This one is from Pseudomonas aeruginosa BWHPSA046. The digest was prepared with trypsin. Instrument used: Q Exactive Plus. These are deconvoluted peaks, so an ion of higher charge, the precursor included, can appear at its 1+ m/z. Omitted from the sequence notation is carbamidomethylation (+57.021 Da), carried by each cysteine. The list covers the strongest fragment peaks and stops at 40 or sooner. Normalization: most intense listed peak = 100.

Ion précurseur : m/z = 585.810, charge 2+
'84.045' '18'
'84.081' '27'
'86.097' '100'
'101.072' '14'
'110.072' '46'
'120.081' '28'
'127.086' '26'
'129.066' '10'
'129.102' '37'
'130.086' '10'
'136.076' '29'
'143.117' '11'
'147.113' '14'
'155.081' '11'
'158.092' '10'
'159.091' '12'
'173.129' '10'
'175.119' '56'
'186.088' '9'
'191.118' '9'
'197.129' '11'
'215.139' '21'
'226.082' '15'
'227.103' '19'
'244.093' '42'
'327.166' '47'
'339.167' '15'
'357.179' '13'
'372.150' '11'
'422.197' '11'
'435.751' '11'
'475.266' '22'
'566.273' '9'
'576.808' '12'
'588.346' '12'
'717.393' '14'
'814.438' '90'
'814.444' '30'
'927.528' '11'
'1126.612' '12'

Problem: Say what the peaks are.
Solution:
175.119: y1 +R
475.266: y4 +TAQ
588.346: y5 +I
717.393: y6 +E
814.444: y7 +P
927.528: y8 +L
244.093: b2 +QD
357.179: b3 +L
158.092: y1-NH3
226.082: b2-H2O
339.167: b3-H2O
101.072: a1
576.808: parent-H2O 2+
84.045: Imm-E-H2O
86.097: Imm-L/I

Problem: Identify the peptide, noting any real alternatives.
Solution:
1. QDLPEITAQR: 0.99

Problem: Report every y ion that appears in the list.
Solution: y1, y4, y5, y6, y7 and y8.

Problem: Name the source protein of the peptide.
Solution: DUF2025 domain-containing protein (ALP65_01272, A0A069Q4R5), residues 94 to 103 (shared; other genes: 3).